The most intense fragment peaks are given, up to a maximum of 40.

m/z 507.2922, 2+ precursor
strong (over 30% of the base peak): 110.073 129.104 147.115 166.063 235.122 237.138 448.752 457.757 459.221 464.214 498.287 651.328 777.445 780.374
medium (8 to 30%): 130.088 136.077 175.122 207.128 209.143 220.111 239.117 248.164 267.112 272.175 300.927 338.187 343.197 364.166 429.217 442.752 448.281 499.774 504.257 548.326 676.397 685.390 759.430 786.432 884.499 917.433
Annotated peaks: 147.12 [y1], 248.16 [y2], 448.28 [y4], 676.40 [y6], 777.45 [y7], 457.76 [y8++], 237.14 [b2], 338.19 [b3], 129.10 [y1-H2O], 130.09 [y1-NH3], 759.43 [y7-H2O], 448.75 [y8-H2O++], 209.14 [a2], 498.29 [prec-H2O++], 110.07 [H immonium]
Peptide: VHTVESLTK [firm, 99%]
Modified residues: none
Molecular formula: C44H76N12O15
Precursor mass error: +14.3 ppm
Share of listed intensity explained: 44%
Backbone bonds with an ion: 6 of 8
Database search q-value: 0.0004

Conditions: Sample details: material: bacterial cells; medium: meat simulation medium; time: exponential growth phase. Cleaved with trypsin. The mass spectrometer used was Q Exactive HF-X, with HCD as the fragmentation method.